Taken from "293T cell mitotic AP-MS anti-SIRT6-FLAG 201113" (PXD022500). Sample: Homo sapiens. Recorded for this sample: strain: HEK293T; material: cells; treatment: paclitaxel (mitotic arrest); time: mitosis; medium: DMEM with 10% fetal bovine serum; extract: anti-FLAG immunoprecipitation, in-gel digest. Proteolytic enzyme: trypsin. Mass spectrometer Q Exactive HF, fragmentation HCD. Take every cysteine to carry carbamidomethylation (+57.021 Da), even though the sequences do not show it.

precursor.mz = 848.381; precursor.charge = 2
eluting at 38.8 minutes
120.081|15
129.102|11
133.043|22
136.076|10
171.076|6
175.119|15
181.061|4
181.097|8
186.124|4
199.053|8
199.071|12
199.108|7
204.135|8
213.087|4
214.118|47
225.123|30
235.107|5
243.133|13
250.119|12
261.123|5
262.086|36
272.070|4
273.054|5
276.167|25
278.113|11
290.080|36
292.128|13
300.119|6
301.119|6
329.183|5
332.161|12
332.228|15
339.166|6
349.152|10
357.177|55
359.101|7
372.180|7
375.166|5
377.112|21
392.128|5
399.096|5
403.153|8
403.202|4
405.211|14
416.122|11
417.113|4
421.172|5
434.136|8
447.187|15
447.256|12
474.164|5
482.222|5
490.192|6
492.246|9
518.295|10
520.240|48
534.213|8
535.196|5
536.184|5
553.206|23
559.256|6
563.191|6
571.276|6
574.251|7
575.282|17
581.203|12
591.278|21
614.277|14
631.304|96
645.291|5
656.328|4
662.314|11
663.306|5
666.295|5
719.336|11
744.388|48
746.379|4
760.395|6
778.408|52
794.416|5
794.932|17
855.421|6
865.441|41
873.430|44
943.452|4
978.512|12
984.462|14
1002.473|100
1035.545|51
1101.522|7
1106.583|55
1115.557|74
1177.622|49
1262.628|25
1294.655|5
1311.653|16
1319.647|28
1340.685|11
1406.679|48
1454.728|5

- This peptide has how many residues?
  Residues: 14.

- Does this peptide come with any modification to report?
  No, there is none to report.

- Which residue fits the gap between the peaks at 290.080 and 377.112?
  Here the gap is 87.032, a match for serine (S) with its residue mass of 87.032.

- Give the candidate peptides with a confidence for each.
  CESGFIEELPEETR (prob. 99%)

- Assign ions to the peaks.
  120.081 imm. F, 133.043 a1, 175.119 y1, 225.123 internal-IE-H2O, 243.133 internal-IE, 262.086 a2, 272.070 b2-H2O, 276.167 y2, 290.080 b2, 292.128 internal-SGF, 359.101 b3-H2O, 377.112 b3, 405.211 y3, 416.122 b4-H2O, 421.172 internal-ESGF, 434.136 b4, 553.206 a5, 563.191 b5-H2O, 581.203 b5, 614.277 y5-NH3, 631.304 y5, 744.388 y6, 855.421 y7-H2O, 873.430 y7, 984.462 y8-H2O, 1002.473 y8, 1115.557 y9, 1262.628 y10, 1319.647 y11, 1406.679 y12

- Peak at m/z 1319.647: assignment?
  At m/z 1319.647 the ion is y11, which denotes the last 11 residues (GFIEELPEETR), charge 1+.

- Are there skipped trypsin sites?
  It has none.

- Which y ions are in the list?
  y1, y2, y3, y5, y6, y7, y8, y9, y10, y11 and y12.

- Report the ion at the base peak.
  That peak, m/z 1002.473, is y8: the last 8 residues (EELPEETR), charge 1+.